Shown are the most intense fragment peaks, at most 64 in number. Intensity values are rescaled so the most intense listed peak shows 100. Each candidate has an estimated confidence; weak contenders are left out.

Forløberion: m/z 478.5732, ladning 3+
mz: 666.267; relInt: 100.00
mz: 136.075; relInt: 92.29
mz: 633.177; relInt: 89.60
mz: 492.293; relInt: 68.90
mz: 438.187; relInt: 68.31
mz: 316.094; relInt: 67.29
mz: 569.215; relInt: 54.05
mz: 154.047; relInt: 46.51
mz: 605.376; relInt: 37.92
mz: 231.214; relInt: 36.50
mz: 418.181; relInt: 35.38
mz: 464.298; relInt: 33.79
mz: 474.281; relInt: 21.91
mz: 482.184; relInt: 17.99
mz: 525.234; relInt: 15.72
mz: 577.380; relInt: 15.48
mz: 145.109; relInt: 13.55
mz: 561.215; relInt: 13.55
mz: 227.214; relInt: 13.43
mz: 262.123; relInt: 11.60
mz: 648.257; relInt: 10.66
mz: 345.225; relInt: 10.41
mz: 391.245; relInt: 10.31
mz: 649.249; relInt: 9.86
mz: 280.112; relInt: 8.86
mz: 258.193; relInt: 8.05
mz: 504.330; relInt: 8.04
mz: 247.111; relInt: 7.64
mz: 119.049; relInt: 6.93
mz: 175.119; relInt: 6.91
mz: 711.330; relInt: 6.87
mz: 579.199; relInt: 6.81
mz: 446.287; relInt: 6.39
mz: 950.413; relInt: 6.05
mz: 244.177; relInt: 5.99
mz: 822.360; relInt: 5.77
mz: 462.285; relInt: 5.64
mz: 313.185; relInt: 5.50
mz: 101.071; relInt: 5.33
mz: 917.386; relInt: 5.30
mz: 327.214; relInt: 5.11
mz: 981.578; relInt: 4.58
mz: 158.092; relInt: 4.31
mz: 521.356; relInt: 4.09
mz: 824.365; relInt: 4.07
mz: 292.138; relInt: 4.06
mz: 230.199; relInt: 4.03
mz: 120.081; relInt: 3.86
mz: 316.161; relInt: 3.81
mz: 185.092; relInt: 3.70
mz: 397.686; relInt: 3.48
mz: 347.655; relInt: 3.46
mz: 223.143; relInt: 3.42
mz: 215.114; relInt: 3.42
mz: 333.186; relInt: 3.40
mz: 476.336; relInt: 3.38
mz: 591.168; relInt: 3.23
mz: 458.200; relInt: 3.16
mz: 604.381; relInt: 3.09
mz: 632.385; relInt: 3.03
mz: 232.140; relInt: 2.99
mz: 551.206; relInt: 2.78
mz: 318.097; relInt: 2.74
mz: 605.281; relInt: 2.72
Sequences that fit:
1. [iTRAQ4plex]-LSFLYPSC[Methylthio]TGR | confident, 99%
Modifications: an iTRAQ 4-plex tag on the N-terminus and methylthio (MMTS) blocking on C8; Molecular formula: C61[13C]3H100N15[15N]O17S2; Calculated mass: 1432.6965 Da; Bond coverage: 10 of 10; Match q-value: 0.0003; Measured neutral mass: 1432.698 Da
Assignments:
m/z 120.08: Imm-F
m/z 136.08: Imm-Y
m/z 145.11: cleaved tag
m/z 158.09: y1-NH3
m/z 175.12: y1
m/z 185.09: int PS
m/z 215.11: y2-NH3
m/z 230.20: a1
m/z 232.14: y2
m/z 258.19: b1
m/z 316.16: y3-NH3
m/z 327.21: b2-H2O
m/z 333.19: y3
m/z 345.23: b2
m/z 464.30: a3
m/z 474.28: b3-H2O
m/z 482.18: y4
m/z 492.29: b3
m/z 551.21: y5-H2O
m/z 569.22: y5
m/z 577.38: a4
m/z 605.38: b4
m/z 648.26: y6-H2O
m/z 666.27: y6

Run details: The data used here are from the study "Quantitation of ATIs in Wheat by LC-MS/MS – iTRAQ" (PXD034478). Species in the dataset: Triticum aestivum and Triticum turgidum subsp. durum. Flour extracted with 50% 1-propanol/Tris/DTT (total extractable protein), acetone precipitation, trypsin digestion, iTRAQ 4-plex labelling, high-pH RP fractionation into 12 fractions, nanoLC on PepMap C18 with Q Exactive HF DDA. Recorded for this sample: material: wholemeal flour (grain); extract: total extractable protein (50% 1-propanol, Tris-HCl, DTT), tryptic peptides; itraq mix: control cultivar (114, 116) and ATI-silenced line (115, 117). Proteolytic enzyme: trypsin. Which instrument? Q Exactive HF.